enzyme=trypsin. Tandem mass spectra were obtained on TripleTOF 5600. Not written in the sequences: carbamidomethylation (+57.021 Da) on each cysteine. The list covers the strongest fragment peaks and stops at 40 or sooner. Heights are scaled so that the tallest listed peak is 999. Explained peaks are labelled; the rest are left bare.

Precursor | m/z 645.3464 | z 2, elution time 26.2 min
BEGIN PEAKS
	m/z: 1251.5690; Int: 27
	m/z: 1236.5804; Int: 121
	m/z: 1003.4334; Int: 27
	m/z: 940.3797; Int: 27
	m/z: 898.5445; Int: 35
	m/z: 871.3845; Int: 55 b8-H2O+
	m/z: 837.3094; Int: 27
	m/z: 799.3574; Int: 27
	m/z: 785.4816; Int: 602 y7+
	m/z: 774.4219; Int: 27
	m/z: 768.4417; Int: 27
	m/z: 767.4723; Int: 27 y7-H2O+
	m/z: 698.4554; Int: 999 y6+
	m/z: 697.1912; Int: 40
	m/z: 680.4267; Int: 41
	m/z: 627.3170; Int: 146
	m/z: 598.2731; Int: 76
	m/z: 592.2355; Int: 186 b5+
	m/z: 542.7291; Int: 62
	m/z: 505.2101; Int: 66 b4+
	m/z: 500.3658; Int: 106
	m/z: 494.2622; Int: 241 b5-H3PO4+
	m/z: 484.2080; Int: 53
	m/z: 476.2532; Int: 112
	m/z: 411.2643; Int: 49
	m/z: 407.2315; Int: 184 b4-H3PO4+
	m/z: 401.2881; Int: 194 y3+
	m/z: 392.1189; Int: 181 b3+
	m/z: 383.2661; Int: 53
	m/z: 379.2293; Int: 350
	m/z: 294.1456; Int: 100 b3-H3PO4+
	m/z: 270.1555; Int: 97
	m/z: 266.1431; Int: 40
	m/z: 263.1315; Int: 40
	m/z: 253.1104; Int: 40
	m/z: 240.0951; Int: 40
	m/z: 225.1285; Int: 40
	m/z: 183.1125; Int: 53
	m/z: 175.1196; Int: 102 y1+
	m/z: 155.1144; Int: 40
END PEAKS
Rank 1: (pyro)-QLS(ph)LSPTVLLR
How sure: firm
Modifications: cyclisation to pyroglutamate on the N-terminus and phosphorylation on S3
Formula: C55H97N14O19P
Mass error: -0.7 ppm
Share of listed intensity explained: 62%
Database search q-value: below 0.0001
Measured neutral mass: 1288.678 Da